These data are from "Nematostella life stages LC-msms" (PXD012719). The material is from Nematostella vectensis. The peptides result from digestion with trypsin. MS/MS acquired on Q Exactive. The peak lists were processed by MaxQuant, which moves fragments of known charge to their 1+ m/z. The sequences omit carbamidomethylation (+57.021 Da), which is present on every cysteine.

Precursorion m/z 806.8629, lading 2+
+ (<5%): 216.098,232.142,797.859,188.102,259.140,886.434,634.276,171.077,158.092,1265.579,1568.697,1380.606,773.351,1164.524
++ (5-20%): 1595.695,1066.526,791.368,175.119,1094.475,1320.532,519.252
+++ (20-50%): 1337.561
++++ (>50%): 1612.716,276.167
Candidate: NTSEDYLRDQDTR
Estimated confidence: 99%
Modifications: none
Elemental formula: C64H101N21O28
Precursor mass error: -0.8 ppm
Explained intensity: 90%
Organism: Nematostella vectensis
Ions assigned: [(175.119, "y_1"), (276.167, "y_2"), (519.252, "y_4"), (634.276, "y_5"), (1066.526, "y_8"), (216.098, "b_2"), (1094.475, "b_9"), (1337.561, "b_11"), (158.092, "y_1-NH3"), (259.140, "y_2-NH3"), (773.351, "y_6-NH3"), (886.434, "y_7-NH3"), (1164.524, "y_9-NH3"), (1380.606, "y_11-NH3"), (1320.532, "b_11-NH3"), (188.102, "a_2"), (797.859, "prec-H2O++"), (1612.716, "prec")]